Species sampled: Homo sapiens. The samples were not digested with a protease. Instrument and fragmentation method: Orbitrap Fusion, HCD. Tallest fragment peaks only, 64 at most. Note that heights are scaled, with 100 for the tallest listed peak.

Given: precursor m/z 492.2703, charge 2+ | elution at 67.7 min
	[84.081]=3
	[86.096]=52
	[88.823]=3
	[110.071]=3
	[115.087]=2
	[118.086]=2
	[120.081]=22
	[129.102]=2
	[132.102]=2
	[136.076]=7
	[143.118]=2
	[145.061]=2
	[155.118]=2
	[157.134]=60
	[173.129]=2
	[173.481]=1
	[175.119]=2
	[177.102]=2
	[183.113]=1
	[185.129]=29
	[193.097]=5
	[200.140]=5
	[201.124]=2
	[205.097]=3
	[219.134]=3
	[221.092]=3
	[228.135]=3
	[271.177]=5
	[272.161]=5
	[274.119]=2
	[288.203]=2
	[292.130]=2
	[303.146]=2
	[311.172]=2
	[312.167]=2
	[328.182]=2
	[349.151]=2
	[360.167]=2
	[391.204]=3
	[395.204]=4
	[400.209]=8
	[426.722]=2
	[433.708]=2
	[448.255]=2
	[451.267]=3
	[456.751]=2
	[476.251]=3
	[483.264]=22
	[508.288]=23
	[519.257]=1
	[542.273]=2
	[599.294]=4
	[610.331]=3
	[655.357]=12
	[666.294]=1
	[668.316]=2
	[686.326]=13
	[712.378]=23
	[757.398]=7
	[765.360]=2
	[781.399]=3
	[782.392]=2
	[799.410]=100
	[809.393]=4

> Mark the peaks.
132.102,y1 +L
288.203,y2 +R
451.267,y3 +Y
508.288,y4 +G
655.357,y5 +F
328.182,y5^2+
712.378,y6 +G
799.410,y7 +S
400.209,y7^2+
456.751,y8^2+ +L
185.129,b2 +AL
272.161,b3 +S
476.251,b5 +GF
426.722,b8^2+ +GYR
271.177,y2-NH3
781.399,y7-H2O
391.204,y7-H2O^2+
311.172,b4-H2O
157.134,a2
448.255,a5
483.264,p-H2O^2+
145.061,int(SG)
173.129,int(LS-CO)
177.102,int(GF-CO)
183.113,int(LS-H2O)
193.097,int(GY-CO)
201.124,int(LS)
205.097,int(GF)
221.092,int(GY)
274.119,int(SGF-H2O)
292.130,int(SGF)
349.151,int(SGFG)
86.096,imm. L/I
120.081,imm. F
136.076,imm. Y

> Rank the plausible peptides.
ALSGFGYRL, 0.99

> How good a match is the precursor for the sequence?
Calculated m/z: 492.2691; error: +2.5 ppm.

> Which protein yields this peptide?
Programmed cell death protein 6 (PDCD6, O75340), residues 118 to 126.